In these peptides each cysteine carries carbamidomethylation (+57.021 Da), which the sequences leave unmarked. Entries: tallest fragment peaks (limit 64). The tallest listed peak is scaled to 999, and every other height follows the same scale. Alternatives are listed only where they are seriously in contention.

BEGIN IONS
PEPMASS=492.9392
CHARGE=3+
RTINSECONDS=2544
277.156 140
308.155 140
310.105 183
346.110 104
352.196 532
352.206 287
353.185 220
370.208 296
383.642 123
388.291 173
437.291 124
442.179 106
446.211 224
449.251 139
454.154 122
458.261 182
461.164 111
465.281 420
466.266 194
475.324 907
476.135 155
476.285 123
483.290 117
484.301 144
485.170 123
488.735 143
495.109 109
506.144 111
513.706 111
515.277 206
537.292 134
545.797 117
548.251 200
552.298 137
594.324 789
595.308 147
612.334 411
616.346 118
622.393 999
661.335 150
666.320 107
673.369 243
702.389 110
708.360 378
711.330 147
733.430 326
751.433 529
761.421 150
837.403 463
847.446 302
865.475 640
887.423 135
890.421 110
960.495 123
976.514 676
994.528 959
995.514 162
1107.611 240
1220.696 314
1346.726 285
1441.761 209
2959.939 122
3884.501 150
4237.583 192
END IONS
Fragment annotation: 352.20 (b3-18); 353.19 (b3-17); 370.21 (b3); 388.29 (y3); 465.28 (b4-18); 466.27 (b4-17); 475.32 (y4); 476.29 (FSLK internal); 483.29 (b4); 545.80 (y9-17(2+)); 594.32 (b5-18); 595.31 (b5-17); 612.33 (b5); 622.39 (y5); 708.36 (b6-18); 733.43 (y6-18); 751.43 (y6); 837.40 (b7-18); 865.48 (y7); 976.51 (y8-18); 994.53 (y8); 1107.61 (y9); 1220.70 (y10)
Sequence: QQLLENEFSLKK (99%)
PTMs: none | Calculated monoisotopic mass: 1475.7984 Da | Precursor mass error: -1.8 ppm | Bonds covered: 8 of 11 | Precursor neutral mass: 1475.796 Da

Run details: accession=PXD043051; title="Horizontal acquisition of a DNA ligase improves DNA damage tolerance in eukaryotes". The sample was sourced from Adineta vaga. Sample conditions: material: whole animal soluble protein extract. Digestion enzyme: trypsin. The peptides were measured on timsTOF Pro.